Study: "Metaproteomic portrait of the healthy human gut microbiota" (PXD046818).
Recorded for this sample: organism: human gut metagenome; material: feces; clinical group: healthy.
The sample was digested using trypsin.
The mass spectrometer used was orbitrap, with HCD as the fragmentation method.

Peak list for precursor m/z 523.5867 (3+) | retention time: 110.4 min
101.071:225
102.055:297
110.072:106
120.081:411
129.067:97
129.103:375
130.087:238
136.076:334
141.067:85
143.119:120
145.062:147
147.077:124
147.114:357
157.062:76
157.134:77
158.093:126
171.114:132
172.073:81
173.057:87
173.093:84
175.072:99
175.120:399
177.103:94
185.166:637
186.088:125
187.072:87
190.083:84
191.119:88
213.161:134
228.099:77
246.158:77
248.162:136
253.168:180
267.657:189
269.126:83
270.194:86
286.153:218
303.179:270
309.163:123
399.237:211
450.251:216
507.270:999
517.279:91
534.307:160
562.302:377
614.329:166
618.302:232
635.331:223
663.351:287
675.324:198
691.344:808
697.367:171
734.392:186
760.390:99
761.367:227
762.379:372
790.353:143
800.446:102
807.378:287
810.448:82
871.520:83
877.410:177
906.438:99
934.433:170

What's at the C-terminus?
The residue is arginine (R).

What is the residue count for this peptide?
Number of residues: 13.

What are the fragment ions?
y1 +R at 175.120, y2 +Q at 303.179, y3 +F at 450.251, y4 +G at 507.270, y5 +Q at 635.331, y7 +N[+0.9840]G at 807.378, b2 +LR at 270.194, b3 +E at 399.237, b4 +Y at 562.302, b5 +E at 691.344, b6 +A at 762.379, b7 +N[+0.9840] at 877.410, b8 +G at 934.433, y1-NH3 at 158.093, y2-NH3 at 286.153, y5-NH3 at 618.302, y6-NH3 at 675.324, y7-NH3 at 790.353, b2-NH3 at 253.168, b3-H2O 2+ at 191.119, a4 at 534.307, a5 at 663.351, a6 at 734.392, a8 at 906.438, int(N[+0.9840]G-CO) at 145.062, int(N[+0.9840]G) at 173.057, int(GQ) at 186.088, int(AN[+0.9840]) at 187.072, Q immonium at 101.071, E immonium at 102.055, F immonium at 120.081, Y immonium at 136.076

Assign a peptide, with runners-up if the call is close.
1. LREYEAN[+0.9840]GQGFQR - 99%

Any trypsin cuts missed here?
Cleavage was missed after R2, for a total of 1.